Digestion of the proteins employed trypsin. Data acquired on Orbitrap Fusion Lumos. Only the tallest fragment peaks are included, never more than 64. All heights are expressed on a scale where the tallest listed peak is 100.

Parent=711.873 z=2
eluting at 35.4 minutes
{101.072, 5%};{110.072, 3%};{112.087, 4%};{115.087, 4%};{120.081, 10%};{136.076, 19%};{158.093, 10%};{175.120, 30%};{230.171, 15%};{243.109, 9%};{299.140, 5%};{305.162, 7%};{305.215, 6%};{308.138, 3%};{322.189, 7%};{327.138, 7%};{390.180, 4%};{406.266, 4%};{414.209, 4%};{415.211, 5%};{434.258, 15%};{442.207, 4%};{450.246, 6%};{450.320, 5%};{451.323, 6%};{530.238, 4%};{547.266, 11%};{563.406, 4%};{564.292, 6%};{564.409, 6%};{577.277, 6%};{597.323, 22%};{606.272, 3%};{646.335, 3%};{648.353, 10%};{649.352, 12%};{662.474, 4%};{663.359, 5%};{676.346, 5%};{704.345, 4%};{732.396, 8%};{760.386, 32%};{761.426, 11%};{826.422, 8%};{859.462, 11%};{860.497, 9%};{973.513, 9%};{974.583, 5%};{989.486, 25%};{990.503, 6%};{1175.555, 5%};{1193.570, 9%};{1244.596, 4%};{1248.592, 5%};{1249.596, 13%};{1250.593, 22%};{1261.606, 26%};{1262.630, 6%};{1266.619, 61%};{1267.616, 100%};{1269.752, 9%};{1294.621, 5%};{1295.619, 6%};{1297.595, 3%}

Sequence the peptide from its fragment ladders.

For the precursor at m/z 711.873 in charge state 2+, the neutral mass is 1421.731 Da.

Reading the y ions from the C-terminus, with water plus a proton (19.018) as the start:
y1 175.120: +156.102 = R
y2 322.189: +147.069 = F
y3 450.246: +128.057 = Q
y4 564.292: +114.046 = N
y5 663.359: +99.067 = V
y6 826.422: +163.063 = Y
y7 989.486: +163.064 = Y
Spacing between the final y ion and MH+: 433.25 = E with the terminal +304.21

Reading from the N-terminal end, the b series starts at a proton (1.007):
b1 434.258: +433.251 = E with the terminal +304.21
b2 597.323: +163.065 = Y
b3 760.386: +163.063 = Y
b4 859.462: +99.076 = V

The peptide [TMTpro]-EYYVNQFR is the match, with a theoretical mass of 1421.726 Da.

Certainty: high, 99%
Interpreted peaks: 760.39: b(3), 175.12: y(1), 989.49: y(7), 597.32: b(2), 136.08: Imm-Y, 434.26: b(1), 547.27: y(4)-NH3, 859.46: b(4), 158.09: y(1)-NH3, 120.08: Imm-F, 732.40: a(3), 826.42: y(6), 305.16: y(2)-NH3, 322.19: y(2), 305.22: tag ion, 450.25: y(3), 564.29: y(4), 101.07: Imm-Q, 663.36: y(5), 406.27: a(1), 390.18: internal NQF, 112.09: Imm-R-NH3, 646.34: y(5)-NH3